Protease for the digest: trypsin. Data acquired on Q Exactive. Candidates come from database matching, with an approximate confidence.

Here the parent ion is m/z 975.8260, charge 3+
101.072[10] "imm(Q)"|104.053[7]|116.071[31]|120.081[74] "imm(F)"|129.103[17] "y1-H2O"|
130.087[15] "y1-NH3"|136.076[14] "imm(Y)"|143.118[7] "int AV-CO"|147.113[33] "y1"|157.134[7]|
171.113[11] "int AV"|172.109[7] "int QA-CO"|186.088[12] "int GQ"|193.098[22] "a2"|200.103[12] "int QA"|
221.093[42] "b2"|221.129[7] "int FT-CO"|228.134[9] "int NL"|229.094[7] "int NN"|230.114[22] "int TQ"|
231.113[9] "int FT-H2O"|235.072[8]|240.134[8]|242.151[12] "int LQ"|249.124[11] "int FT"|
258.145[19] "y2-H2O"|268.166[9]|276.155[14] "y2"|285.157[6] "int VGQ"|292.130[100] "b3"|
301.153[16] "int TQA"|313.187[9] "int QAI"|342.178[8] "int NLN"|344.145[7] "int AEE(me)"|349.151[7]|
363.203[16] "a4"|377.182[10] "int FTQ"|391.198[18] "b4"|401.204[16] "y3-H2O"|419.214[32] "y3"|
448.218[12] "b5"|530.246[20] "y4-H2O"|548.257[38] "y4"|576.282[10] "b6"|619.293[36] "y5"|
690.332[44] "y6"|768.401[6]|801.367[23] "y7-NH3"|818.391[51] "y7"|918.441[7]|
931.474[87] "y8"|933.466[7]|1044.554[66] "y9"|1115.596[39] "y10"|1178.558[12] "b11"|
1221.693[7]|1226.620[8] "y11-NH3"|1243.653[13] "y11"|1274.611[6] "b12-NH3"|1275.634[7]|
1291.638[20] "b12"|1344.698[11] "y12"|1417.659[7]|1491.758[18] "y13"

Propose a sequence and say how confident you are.
GYAVGQFNLNNLE(me)FTQAILQAAEE(me)EK
Probability: 90%